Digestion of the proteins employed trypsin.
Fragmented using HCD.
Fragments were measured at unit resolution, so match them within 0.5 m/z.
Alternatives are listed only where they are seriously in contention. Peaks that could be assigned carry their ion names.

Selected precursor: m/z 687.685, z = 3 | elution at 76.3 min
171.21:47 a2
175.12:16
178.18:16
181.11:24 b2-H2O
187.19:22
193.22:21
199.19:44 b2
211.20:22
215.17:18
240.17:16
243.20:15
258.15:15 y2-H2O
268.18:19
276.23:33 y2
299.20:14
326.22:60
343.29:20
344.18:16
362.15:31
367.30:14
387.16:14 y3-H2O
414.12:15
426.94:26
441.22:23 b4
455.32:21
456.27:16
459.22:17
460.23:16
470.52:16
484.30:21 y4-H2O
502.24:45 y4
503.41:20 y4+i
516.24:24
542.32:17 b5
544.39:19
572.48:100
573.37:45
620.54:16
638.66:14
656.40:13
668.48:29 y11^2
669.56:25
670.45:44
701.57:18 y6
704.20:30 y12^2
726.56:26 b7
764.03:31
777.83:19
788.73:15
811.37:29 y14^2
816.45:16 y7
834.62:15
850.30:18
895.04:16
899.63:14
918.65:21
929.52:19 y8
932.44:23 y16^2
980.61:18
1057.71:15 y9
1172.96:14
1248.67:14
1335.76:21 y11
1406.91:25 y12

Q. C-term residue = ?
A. K (lysine).

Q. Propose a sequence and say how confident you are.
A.
1. PTIETLAYDQIDKAPEEK, 0.99

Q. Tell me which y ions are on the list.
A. y2, y4, y6, y7, y8, y9, y11, y12, y14 and y16.